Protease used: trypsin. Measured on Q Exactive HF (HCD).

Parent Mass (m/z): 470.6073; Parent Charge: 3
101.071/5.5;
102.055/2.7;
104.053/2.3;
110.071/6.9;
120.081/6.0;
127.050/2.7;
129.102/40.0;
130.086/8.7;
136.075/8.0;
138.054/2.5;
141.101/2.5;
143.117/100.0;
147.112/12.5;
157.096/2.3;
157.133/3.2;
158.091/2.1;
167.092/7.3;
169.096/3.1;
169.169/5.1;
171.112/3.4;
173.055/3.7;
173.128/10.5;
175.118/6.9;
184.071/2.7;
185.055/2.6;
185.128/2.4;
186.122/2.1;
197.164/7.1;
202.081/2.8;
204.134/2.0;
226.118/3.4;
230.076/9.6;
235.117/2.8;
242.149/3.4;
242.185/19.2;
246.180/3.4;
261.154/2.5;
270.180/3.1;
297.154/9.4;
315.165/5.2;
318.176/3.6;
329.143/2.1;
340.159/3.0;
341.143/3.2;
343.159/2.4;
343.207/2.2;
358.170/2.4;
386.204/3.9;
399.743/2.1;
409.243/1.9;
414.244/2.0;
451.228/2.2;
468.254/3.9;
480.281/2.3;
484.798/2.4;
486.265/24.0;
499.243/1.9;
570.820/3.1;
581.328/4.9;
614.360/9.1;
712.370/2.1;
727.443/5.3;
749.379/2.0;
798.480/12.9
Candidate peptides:
- (+57.02)-IVGDGIAIKPAGNK (fairly confident)
Mass error: -2.7 ppm
Explained intensity: 67%
Observed mass: 1408.800 Da
Explained peaks:
129.102,y1-H2O
130.086,y1-NH3
141.101,internal PA-CO
143.117,a1
147.112,y1
157.096,internal VG
157.133,internal IA-CO
169.096,internal PA
171.112,b1
173.055,internal GD
185.128,internal IA
226.118,internal PAG
230.076,internal GDG
242.149,internal GIA
242.185,a2
261.154,y2
270.180,b2
318.176,y3
329.143,internal VGDG
340.159,internal PAGN
343.159,internal GDGI
399.743,y8^2
484.798,y10^2
486.265,y5
570.820,y12^2
614.360,y6
727.443,y7
798.480,y8